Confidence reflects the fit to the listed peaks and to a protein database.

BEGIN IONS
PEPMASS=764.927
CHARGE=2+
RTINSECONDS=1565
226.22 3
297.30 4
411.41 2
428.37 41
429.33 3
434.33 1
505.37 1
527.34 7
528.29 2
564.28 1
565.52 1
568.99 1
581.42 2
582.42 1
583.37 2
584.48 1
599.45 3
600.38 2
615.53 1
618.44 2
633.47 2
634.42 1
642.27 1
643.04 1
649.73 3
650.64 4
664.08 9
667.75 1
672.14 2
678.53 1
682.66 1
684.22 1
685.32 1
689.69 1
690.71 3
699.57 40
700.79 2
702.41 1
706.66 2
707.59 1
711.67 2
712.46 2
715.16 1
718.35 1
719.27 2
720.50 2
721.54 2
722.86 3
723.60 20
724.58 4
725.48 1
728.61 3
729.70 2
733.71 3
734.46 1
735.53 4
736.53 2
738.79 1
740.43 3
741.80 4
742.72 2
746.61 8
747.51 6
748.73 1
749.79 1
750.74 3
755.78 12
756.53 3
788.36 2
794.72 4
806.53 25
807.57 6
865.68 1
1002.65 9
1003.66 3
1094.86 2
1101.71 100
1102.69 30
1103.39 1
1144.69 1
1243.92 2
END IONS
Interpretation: DAIHVGAAAPVVPQAL (prob. 99%)
Mods: none
Molecular formula: C69H113N19O20
Calculated mass: 1527.8409 Da
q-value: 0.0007
Protein match: Protein-L-isoaspartate(D-aspartate) O-methyltransferase (PCMT1, P22061)
Position in protein: 154-169
Protein's organism: Homo sapiens
Assigned peaks: 428.37: y4+, 527.34: y5+, 723.60: y7+, 794.72: y8+, 735.53: b8+, 806.53: b9+, 1002.65: b11+, 1101.71: b12+, 664.08: b14++, 699.57: b15++, 411.41: y4-NH3+, 706.66: y7-NH3+, 755.78: precursor-H2O++, 429.33: y4+ M+1, 528.29: y5+ M+1, 724.58: y7+ M+1, 736.53: b8+ M+1, 807.57: b9+ M+1, 1003.66: b11+ M+1, 1102.69: b12+ M+1

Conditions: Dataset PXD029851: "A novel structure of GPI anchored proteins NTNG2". Source organism: Homo sapiens. Conditions of this sample: strain: Expi293F; material: purified protein from PI-PLC-released cell supernatant; genotype: transient expression of HA-NTNG2; extract: HA affinity purification, in-gel chymotrypsin digest. Cleavage enzyme: chymotrypsin. For these measurements the instrument was LTQ Orbitrap Velos. Fragment tolerance: 0.5 m/z.